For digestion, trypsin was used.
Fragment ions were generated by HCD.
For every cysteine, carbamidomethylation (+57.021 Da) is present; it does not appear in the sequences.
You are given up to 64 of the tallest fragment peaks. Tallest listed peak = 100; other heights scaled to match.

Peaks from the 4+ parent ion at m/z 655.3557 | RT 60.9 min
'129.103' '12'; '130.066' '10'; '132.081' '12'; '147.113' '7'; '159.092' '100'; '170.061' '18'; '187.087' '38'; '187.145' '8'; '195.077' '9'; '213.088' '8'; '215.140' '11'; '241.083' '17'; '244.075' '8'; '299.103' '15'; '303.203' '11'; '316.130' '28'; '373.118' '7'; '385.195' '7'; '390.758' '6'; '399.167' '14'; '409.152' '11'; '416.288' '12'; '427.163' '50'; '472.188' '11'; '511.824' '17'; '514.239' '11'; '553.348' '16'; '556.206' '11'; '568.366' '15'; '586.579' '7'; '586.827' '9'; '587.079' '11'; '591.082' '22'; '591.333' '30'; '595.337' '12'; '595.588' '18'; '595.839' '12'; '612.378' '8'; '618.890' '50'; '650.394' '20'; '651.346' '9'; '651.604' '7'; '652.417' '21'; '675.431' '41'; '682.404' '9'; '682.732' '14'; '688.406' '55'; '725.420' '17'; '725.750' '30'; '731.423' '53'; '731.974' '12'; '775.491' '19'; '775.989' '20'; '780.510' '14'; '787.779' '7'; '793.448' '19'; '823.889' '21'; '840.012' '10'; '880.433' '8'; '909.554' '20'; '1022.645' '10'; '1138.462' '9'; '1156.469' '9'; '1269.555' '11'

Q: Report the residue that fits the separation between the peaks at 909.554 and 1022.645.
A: Peak-to-peak difference 113.091; matches leucine or isoleucine (L/I), residue mass 113.084.

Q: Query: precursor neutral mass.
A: The expression (m/z − 1.00728) × 4 evaluates to 2617.394 Da.

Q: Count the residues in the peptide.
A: A total of 22 residues.

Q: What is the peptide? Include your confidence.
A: (pyro)-QEWENNRESLITLIEKVHIGVK [0.99]

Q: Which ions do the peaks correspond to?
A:
* 129.103 = y1-H2O
* 147.113 = y1
* 159.092 = imm W
* 187.145 = IT-CO internal
* 213.088 = a2
* 215.140 = IT internal
* 241.083 = b2
* 303.203 = y3
* 316.130 = EW internal
* 385.195 = NNR internal
* 390.758 = y7^2+
* 399.167 = a3
* 409.152 = b3-H2O
* 416.288 = y4
* 427.163 = b3
* 511.824 = y9^2+
* 514.239 = ENNR internal
* 553.348 = y5
* 556.206 = b4
* 568.366 = y10^2+
* 595.337 = y20^4+
* 595.588 = y20^4+ isotope
* 595.839 = y20^4+ 2nd isotope
* 612.378 = y16^3+
* 618.890 = y11^2+
* 650.394 = y17^3+
* 652.417 = y6
* 675.431 = y12^2+
* 688.406 = y18^3+
* 731.423 = y19^3+
* 731.974 = y13^2+
* 775.491 = y14^2+
* 775.989 = y14^2+ isotope
* 780.510 = y7
* 793.448 = y20^3+
* 840.012 = y15^2+
* 909.554 = y8
* 1022.645 = y9
* 1138.462 = b9-H2O
* 1156.469 = b9
* 1269.555 = b10